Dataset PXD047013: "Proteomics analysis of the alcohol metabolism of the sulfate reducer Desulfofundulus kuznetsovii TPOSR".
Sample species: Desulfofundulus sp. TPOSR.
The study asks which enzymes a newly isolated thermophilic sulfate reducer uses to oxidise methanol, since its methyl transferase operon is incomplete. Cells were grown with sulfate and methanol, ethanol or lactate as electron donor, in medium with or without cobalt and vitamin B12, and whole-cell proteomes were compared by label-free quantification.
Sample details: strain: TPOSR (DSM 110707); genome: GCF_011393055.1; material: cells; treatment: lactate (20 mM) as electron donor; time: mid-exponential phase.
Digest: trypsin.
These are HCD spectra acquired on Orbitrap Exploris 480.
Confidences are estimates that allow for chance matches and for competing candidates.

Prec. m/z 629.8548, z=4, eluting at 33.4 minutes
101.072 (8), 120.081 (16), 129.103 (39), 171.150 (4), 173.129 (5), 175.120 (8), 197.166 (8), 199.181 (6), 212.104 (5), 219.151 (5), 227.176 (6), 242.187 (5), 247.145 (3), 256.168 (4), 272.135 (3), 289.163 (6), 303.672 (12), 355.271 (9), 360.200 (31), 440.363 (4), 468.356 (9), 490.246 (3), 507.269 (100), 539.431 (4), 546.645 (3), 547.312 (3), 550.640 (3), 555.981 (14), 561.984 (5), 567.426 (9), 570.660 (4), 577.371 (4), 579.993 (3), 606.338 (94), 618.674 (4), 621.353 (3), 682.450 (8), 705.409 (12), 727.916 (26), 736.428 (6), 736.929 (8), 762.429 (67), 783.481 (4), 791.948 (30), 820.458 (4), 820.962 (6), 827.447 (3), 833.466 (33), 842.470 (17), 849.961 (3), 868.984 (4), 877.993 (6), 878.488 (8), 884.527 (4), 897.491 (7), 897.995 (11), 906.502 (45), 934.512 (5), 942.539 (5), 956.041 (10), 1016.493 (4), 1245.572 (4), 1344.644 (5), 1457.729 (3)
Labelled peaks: 507.269 is y4, 606.338 is y5, 762.429 is y7, 906.502 is b17²⁺, 833.466 is y8, 360.200 is y3, 791.948 is b14²⁺, 727.916 is b13²⁺, 842.470 is b15²⁺, 120.081 is imm(F), 303.672 is y5²⁺, 705.409 is y6, 897.995 is b17-NH3²⁺, 956.041 is b18²⁺, 567.426 is b5, 355.271 is b3, 468.356 is b4, 101.072 is imm(Q), 878.488 is b16²⁺+i, 682.450 is b6, 175.120 is y1, 897.491 is b17-H2O²⁺, 227.176 is int II, 877.993 is b16²⁺, 199.181 is int II-CO, 289.163 is y2, 934.512 is y9, 242.187 is b2, 561.984 is b15³⁺, 219.151 is int VF-CO, 577.371 is b10²⁺, 539.431 is a5, 868.984 is b16-H2O²⁺, 440.363 is a4, 256.168 is int GVV, 272.135 is y2-NH3, 490.246 is y4-NH3, 247.145 is int VF
Best candidate: KIIIVDTTLRDGEQTAGVVFANR, probability 99%
PTMs: none
Formula: C110H186N32O35
Precursor error: +5.7 ppm
Cleavages seen: 16 of 22
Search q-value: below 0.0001
Source protein: Homocitrate synthase (nifV, A0A6N7IQ17)
Residues whose order the peaks leave open: K1-I2, T7-R10, D11-E13